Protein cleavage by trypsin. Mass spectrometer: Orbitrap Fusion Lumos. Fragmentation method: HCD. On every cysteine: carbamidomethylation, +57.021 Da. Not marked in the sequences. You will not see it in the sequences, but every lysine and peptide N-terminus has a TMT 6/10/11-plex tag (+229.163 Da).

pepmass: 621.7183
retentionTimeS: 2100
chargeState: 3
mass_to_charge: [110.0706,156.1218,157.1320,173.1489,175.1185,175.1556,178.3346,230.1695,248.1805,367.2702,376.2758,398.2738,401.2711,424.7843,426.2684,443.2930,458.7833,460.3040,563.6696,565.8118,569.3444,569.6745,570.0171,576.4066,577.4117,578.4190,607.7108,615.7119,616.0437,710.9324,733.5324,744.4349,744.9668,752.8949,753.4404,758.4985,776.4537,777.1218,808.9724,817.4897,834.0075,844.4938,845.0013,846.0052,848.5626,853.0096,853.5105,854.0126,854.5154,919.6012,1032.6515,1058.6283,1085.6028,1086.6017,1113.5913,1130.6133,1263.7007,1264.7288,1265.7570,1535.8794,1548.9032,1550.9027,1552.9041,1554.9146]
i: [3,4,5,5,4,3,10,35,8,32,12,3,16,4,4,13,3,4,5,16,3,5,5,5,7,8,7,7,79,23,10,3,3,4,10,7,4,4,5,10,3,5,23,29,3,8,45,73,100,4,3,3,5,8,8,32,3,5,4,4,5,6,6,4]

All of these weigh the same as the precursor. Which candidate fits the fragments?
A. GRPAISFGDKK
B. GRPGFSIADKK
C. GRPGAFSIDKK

B

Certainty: 99%
Ions assigned:
616.0437	prec-NH3+++
230.1695	tag ion
1130.6133	b9
367.2702	y2++
710.9324	y9++
565.8118	b9++
443.2930	b2
376.2758	y1
733.5324	y2
1113.5913	b9-NH3
615.7119	prec-H2O+++
424.7843	y3++
460.3040	y4++
426.2684	b2-NH3
919.6012	y4
744.4349	b5
848.5626	y3